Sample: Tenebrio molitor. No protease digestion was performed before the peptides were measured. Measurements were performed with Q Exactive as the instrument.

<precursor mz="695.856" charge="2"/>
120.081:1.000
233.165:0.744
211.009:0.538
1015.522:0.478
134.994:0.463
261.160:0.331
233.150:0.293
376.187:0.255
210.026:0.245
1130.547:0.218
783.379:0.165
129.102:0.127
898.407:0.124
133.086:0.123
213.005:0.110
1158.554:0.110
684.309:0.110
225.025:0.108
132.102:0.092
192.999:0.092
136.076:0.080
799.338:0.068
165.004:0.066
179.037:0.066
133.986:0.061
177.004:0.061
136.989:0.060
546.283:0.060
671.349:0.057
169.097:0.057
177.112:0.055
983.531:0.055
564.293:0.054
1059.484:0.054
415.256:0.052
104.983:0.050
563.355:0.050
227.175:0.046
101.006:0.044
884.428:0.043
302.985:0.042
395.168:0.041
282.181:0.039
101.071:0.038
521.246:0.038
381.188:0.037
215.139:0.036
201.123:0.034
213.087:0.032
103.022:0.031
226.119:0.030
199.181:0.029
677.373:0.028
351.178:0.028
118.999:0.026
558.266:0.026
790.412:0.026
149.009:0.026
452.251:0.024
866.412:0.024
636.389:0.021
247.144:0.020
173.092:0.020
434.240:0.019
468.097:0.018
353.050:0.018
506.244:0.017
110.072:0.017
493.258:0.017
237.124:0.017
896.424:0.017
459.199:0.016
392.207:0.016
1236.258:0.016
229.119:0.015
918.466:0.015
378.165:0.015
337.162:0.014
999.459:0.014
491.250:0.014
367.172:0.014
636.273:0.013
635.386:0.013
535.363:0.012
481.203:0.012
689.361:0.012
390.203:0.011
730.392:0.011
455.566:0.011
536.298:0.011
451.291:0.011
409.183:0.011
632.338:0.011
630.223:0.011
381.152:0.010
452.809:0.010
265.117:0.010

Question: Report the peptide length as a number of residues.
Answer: The peptide has 12 residues.

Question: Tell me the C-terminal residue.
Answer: It is leucine or isoleucine (L/I).

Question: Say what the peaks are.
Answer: 132.102 y1 +L, 233.150 y2 +T, 632.338 y5 +HYV, 689.361 y6 +G, 790.412 y7 +T, 918.466 y8 +Q, 1015.522 y9 +P, 1130.547 y10 +D, 261.160 b2 +FL, 376.187 b3 +D, 896.424 b8, 1059.484 b9 +Y, 1158.554 b10 +V, 215.139 y2-H2O, 671.349 y6-H2O, 521.246 b9-H2O++, 233.165 a2, 201.123 internal VT, 213.087 internal DP, 226.119 internal PQ, 229.119 internal LD, 459.199 internal TGHY, 684.309 internal PQTGHY, 101.071 imm. Q, 110.072 imm. H, 120.081 imm. F, 136.076 imm. Y

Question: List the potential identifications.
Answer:
1) FLDPQTGHYVTL - 99%

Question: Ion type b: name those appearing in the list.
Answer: b2, b3, b8, b9 and b10.

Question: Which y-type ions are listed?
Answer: y1, y2, y5, y6, y7, y8, y9 and y10.

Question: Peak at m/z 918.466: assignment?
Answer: It is y8 at m/z 918.466: the last 8 residues (QTGHYVTL), charge 1+.